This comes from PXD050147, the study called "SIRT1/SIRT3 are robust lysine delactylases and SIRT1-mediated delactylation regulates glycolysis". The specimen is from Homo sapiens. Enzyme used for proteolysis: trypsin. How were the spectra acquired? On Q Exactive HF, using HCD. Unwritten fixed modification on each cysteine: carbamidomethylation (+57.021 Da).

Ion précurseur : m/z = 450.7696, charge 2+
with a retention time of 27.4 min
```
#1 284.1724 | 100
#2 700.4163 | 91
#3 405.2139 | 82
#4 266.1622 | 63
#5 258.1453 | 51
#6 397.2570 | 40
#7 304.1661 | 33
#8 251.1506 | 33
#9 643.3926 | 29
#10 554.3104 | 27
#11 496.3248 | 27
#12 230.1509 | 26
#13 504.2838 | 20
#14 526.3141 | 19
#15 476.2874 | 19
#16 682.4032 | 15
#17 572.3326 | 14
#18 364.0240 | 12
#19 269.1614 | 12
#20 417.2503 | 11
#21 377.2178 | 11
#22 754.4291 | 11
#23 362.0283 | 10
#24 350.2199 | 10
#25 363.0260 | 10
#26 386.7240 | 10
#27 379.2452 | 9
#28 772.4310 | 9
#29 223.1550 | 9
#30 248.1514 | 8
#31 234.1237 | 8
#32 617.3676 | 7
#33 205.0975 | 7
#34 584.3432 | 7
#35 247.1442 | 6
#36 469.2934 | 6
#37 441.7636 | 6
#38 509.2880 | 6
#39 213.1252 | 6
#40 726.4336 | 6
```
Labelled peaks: y2 +HK 284.1724, y3 +L 397.2570, y4 +V 496.3248, y5 +F 643.3926, y6 +G 700.4163, b2 +K(lac)G 258.1453, b3 +F 405.2139, b4 +V 504.2838, b5 +L 617.3676, b6 +H 754.4291, y2-H2O 266.1622, y3-H2O 379.2452, a2 230.1509, a3 377.2178, a4 476.2874, a6 726.4336, prec-H2O++ 441.7636, int. GF 205.0975, int. LH-CO 223.1550, int. FV 247.1442, int. LH 251.1506, int. GFV 304.1661, int. VLH 350.2199, int. GFVL 417.2503
ID: K(lac)GFVLHK
Confidence in the match: fairly high
Not ruled out: none found
PTMs: lactylation on K1; Monoisotopic mass: 899.5229 Da; Matched intensity: 80%; Backbone bonds with an ion: 6 of 6; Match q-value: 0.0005; Taxon: Homo sapiens; Order not shown by the fragments: none